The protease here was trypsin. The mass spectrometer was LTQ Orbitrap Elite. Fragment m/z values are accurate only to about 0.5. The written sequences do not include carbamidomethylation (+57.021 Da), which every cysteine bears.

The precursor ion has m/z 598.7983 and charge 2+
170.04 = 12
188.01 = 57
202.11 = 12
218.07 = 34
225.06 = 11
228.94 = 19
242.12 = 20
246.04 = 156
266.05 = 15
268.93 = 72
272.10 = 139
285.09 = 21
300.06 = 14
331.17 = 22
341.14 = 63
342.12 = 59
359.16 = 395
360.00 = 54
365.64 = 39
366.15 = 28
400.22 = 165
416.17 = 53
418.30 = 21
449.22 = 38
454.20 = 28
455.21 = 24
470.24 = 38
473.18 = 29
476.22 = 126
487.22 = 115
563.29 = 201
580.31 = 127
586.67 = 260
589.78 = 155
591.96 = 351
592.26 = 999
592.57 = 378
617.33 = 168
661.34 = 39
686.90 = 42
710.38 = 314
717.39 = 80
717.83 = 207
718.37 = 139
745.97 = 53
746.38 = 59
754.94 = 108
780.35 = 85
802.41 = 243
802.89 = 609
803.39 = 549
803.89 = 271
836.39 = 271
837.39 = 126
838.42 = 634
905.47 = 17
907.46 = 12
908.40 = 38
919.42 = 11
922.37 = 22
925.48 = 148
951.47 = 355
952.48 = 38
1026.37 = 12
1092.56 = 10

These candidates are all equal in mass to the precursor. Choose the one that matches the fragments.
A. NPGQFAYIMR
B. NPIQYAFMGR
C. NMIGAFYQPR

C

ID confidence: 99%
Fragment matches: 218.07 (a2), 246.04 (b2), 272.10 (y2), 331.17 (a3), 341.14 (b3-H2O), 359.16 (b3), 360.00 (b3 13C), 400.22 (y3), 416.17 (b4), 470.24 (b5-NH3), 476.22 (y8++), 487.22 (b5), 563.29 (y4), 589.78 (prec-H2O++), 617.33 (b6-NH3), 710.38 (y5), 780.35 (b7-NH3), 838.42 (y7), 907.46 (b8-H2O), 908.40 (b8-NH3), 925.48 (b8), 951.47 (y8), 952.48 (y8 13C)